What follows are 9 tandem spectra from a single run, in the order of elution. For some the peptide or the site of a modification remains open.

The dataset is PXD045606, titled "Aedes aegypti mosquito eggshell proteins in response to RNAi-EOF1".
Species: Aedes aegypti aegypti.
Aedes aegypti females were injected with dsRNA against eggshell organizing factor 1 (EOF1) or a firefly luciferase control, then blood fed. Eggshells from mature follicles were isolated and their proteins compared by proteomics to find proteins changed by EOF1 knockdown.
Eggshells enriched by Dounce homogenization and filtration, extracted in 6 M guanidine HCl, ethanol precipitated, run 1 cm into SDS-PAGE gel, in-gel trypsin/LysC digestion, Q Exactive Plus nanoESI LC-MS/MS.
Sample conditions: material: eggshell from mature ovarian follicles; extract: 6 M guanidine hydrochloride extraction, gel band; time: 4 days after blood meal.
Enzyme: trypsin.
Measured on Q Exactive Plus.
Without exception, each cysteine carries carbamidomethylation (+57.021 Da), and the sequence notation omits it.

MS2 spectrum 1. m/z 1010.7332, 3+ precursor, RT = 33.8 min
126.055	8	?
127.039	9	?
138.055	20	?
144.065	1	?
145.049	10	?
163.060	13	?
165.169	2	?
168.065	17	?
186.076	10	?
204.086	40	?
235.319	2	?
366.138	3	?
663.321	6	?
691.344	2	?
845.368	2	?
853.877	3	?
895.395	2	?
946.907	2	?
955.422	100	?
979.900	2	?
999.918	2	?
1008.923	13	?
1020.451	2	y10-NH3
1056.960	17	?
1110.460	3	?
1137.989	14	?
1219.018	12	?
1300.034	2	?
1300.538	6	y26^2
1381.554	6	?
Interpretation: NGSDGGHHHNGGSNDGGM[+15.9949]SSDDARSETGSSK
Chance of being right: 60%
Other contenders: another sequence or form (40%)

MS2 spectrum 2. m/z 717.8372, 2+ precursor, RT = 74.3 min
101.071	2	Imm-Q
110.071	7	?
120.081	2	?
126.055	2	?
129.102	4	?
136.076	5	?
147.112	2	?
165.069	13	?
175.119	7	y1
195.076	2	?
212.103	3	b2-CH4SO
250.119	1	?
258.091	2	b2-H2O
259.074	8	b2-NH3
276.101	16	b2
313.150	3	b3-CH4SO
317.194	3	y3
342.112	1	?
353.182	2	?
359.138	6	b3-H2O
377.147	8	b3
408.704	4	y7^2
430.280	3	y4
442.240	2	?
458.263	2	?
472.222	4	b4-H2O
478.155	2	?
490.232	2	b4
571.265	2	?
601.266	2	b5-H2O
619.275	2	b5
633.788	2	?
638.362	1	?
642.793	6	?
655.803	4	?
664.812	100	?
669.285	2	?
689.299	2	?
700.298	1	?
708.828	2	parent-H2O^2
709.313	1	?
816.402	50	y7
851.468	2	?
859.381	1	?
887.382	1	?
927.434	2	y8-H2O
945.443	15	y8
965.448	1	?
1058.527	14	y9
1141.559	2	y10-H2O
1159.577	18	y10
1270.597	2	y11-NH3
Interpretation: M[+15.9949]QTLEPCELAAR
Chance of being right: 99%

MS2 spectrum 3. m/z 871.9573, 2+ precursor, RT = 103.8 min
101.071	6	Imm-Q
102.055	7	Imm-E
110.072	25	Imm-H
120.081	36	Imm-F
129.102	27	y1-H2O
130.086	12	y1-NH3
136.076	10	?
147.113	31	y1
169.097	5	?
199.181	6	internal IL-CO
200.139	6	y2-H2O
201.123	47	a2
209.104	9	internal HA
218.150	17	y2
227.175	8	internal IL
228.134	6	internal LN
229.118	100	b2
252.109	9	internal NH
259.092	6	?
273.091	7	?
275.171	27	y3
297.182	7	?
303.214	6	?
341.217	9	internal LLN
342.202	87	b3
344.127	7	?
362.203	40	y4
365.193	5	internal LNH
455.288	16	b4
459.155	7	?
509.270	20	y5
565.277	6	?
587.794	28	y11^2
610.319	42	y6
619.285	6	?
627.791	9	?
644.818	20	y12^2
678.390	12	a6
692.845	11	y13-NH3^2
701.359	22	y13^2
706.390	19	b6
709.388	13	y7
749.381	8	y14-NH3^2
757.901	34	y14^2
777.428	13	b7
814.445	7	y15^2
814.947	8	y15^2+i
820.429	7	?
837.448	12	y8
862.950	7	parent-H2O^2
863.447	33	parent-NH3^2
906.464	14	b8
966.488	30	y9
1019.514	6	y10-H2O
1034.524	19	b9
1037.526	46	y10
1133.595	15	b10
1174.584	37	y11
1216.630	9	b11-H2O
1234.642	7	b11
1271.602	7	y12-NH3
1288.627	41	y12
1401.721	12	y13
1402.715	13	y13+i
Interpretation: DILLNHAEQVTFSGAK
Chance of being right: 99%

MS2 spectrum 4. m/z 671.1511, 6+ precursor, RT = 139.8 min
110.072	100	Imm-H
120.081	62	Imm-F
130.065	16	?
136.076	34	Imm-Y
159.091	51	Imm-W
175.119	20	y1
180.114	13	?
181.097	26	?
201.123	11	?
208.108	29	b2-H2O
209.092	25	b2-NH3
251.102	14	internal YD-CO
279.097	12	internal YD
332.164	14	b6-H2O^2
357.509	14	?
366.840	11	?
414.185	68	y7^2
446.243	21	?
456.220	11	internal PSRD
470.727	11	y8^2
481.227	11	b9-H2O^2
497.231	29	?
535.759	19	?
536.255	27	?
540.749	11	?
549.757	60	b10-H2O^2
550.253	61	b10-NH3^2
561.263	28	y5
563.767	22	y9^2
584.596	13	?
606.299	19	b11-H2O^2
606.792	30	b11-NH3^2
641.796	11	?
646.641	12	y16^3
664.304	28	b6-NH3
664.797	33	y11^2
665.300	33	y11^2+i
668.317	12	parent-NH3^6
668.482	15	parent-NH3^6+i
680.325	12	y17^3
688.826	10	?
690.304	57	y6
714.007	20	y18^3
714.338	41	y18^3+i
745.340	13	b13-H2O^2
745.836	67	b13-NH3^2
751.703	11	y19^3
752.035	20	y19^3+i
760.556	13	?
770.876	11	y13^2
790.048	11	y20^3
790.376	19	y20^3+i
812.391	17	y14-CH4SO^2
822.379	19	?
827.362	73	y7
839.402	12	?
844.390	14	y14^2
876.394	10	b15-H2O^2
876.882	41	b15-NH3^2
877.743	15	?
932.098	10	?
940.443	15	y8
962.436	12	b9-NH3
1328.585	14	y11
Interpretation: QPPSRDPNSHLYDFDLTTHIM[+15.9949]LVSDWLHEDAAER
Chance of being right: 90%

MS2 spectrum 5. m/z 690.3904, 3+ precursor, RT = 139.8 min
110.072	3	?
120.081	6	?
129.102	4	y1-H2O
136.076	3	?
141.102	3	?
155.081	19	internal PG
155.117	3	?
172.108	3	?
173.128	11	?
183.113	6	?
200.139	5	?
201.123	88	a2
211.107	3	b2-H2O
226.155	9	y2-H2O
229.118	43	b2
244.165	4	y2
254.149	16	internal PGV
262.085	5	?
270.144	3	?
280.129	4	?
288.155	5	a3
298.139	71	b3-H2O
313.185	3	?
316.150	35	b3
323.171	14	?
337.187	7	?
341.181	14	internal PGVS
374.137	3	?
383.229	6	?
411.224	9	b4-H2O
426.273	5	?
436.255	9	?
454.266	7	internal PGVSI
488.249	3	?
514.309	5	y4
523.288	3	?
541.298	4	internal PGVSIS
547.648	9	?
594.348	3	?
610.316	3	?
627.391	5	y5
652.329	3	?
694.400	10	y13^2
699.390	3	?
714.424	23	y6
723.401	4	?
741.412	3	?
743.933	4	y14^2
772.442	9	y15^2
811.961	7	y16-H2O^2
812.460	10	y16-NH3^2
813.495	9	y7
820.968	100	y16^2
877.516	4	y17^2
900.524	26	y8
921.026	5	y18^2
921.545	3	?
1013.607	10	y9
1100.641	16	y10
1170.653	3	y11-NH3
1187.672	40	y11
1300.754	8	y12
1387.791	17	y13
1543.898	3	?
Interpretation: DLSLPGVSISSLSVSLNRPK
Chance of being right: 99%

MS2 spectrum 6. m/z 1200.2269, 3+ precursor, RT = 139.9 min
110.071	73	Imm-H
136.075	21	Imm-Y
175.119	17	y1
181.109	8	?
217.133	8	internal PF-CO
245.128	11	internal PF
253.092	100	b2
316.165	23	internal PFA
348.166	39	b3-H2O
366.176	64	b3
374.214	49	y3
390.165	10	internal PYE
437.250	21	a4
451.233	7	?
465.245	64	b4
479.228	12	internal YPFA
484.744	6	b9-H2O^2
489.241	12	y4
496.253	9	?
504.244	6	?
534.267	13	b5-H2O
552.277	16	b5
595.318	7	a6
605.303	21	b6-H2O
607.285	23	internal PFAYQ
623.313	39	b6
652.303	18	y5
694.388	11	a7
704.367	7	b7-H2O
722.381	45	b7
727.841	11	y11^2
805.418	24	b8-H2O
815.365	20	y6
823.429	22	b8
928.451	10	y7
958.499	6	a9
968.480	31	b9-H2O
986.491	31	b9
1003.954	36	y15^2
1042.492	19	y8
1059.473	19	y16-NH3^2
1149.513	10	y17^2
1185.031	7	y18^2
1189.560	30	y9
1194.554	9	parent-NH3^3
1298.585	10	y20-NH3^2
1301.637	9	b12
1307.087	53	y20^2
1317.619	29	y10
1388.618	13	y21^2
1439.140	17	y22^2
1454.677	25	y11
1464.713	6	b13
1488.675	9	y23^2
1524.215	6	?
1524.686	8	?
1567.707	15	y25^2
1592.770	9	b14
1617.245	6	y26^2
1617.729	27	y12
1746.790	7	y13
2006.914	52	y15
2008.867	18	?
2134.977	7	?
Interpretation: HDLVSAVTYPFAYQPYEYHQFNLYYDAQR
Chance of being right: 99%

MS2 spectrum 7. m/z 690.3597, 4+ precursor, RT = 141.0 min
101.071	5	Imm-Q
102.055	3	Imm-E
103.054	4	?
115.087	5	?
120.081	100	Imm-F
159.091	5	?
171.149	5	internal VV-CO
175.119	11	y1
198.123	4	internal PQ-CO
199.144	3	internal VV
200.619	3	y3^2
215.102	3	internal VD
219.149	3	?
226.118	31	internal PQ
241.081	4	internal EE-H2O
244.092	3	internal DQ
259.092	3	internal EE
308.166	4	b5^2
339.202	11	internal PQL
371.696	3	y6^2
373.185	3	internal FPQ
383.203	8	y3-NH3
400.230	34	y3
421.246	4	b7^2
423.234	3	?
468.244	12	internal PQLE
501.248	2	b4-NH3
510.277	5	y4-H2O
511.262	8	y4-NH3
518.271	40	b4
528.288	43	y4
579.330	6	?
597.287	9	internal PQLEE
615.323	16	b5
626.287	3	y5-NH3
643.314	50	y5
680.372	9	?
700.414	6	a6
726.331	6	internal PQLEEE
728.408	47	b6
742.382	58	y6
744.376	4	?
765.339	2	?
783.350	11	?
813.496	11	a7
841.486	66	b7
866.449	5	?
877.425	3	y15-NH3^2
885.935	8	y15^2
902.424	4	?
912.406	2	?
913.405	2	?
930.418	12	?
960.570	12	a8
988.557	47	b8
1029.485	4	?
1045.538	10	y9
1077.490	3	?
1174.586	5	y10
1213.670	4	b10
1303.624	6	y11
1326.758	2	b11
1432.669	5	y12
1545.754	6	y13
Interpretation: RFVDPLLFPQLEEEGFVVDQPQR
Chance of being right: 99%

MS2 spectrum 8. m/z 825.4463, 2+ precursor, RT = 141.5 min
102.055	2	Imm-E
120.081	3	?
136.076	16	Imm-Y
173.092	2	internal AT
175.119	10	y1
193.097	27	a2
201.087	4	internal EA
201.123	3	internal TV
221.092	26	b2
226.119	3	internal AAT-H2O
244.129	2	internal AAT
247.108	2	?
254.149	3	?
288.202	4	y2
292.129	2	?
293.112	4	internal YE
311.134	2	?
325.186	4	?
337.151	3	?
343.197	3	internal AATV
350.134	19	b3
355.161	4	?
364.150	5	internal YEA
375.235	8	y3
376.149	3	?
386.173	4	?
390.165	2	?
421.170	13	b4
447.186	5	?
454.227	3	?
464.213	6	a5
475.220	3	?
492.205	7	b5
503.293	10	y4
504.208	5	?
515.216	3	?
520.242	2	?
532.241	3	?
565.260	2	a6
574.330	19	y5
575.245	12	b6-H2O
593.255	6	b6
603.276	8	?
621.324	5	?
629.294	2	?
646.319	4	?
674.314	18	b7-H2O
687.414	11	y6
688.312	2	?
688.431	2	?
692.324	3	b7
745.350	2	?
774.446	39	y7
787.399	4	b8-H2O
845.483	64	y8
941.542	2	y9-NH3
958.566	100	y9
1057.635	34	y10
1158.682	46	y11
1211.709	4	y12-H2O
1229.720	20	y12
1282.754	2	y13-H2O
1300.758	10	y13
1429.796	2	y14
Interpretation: GYEAATVIASLAQSIR
Chance of being right: 99%

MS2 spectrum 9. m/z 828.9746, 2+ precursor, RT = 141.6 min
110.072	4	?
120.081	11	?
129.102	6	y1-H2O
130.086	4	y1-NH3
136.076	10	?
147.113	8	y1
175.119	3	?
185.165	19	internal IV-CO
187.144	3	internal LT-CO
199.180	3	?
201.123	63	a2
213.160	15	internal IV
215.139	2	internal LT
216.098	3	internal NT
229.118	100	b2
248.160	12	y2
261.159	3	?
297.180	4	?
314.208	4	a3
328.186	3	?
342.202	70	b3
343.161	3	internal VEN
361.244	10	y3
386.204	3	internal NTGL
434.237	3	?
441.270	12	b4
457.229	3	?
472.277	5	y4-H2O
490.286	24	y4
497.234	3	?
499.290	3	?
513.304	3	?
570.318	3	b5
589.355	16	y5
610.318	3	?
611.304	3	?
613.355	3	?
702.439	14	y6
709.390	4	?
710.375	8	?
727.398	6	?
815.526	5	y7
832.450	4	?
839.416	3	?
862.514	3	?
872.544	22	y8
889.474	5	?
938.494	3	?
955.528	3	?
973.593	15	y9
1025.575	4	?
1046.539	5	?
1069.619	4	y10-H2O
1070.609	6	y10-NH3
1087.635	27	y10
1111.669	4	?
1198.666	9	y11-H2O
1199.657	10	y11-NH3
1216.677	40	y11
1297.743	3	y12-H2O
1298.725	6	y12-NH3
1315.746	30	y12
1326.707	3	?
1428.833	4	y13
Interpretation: DIIVENTGLLVELTK
Chance of being right: 99%